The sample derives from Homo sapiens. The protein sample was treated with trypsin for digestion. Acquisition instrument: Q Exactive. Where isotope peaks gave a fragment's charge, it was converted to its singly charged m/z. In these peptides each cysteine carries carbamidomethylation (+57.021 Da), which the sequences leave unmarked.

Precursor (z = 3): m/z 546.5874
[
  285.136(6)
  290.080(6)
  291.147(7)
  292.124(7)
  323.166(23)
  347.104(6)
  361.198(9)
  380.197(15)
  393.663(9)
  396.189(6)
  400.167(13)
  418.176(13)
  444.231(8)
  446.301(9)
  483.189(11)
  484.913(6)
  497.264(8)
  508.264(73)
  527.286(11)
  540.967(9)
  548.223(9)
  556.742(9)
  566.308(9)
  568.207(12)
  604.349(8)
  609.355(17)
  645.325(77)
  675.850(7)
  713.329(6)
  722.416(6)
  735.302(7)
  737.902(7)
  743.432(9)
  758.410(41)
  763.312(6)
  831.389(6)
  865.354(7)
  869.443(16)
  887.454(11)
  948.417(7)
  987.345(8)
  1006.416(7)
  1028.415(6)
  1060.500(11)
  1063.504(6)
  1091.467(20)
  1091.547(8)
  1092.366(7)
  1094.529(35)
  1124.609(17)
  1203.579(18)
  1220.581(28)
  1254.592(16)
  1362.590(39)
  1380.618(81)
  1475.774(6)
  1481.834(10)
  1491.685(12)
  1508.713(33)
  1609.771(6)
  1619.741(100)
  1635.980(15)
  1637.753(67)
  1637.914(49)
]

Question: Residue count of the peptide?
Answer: 12 residues long.

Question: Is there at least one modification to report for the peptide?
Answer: None to report.

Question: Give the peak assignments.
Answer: 285.14 is int(HF), 290.08 is int(CE), 323.17 is y4^2+, 347.10 is int(CEG), 361.20 is y2, 400.17 is b3-H2O, 418.18 is b3, 444.23 is y6^2+, 508.26 is y3, 556.74 is b9-H2O^2+, 645.33 is y4, 758.41 is y5, 869.44 is y6-H2O, 887.45 is y6, 1091.55 is y8, 1220.58 is y9, 1362.59 is y10-H2O, 1380.62 is y10, 1491.69 is y11-NH3, 1508.71 is y11, 1637.75 is p

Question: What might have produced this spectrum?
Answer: EKCEGFELHFWR
Conf.: 0.99